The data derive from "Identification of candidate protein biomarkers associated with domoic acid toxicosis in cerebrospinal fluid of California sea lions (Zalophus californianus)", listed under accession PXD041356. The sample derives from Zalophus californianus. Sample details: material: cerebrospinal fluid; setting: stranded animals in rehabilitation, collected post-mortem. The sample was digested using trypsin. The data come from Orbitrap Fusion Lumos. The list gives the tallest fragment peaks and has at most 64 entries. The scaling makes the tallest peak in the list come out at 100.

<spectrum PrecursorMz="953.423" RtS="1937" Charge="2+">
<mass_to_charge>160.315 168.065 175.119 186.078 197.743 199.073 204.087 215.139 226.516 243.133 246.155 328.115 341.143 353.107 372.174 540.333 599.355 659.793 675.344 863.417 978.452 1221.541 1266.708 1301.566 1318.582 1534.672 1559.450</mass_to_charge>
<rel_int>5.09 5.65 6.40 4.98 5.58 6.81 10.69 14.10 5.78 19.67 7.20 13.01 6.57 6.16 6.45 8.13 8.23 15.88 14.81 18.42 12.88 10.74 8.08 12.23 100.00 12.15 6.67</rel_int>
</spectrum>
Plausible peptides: {"IEESEPNEDSTSEAAAAR": 0.99}
Modified residues: none
Monoisotopic mass: 1904.8236 Da
Bonds covered: 9 of 17
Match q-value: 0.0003
Species: Zalophus californianus
Order taken from the database: I1-E2, S4-E5, N7-E8, S10-T11, S12-A16
Ion assignments: 1318.582 y13 | 243.133 b2 | 863.417 y9 | 659.793 y13 2+ | 675.344 y7 | 215.139 a2 | 978.452 y10 | 1301.566 y13-NH3 | 1534.672 y15 | 1221.541 y12 | 246.155 y2 | 341.143 internal EPN | 372.174 b3 | 175.119 y1